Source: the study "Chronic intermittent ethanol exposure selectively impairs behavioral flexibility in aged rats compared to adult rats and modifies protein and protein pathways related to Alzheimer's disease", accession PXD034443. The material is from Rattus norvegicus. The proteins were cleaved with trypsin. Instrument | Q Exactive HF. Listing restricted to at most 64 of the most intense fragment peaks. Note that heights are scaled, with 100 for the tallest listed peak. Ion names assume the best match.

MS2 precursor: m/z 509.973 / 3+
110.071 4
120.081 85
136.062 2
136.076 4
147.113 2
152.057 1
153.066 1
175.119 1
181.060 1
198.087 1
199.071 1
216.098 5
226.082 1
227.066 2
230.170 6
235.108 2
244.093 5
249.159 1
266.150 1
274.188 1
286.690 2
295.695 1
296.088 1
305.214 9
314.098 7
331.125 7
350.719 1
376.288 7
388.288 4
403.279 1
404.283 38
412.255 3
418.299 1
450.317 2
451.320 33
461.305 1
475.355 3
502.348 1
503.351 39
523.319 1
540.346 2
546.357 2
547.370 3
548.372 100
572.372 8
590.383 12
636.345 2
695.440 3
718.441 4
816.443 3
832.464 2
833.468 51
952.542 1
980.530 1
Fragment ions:
120.081 → immonium F
198.087 → int. SQ-H2O
216.098 → int. SQ
244.093 → int. QD
305.214 → cleaved tag
331.125 → int. SQD
376.288 → a1
404.283 → b1
451.320 → y1
475.355 → a2
503.351 → b2
548.372 → y2
572.372 → b3-H2O
590.383 → b3
695.440 → y3
718.441 → b4
816.443 → b5-NH3
833.468 → b5
952.542 → a6
980.530 → b6
Top candidate: [TMTpro]-VVSQDFPK[TMTpro]
Match probability: 99%
Next best: n/a
Molecular formula: C58[13C]14H116N12[15N]4O19 | Cleavages seen: 7 of 7 | From protein: Glutamate receptor 1 (Gria1, P19490) | Protein positions: 879-886 | Stretches of unproven order: none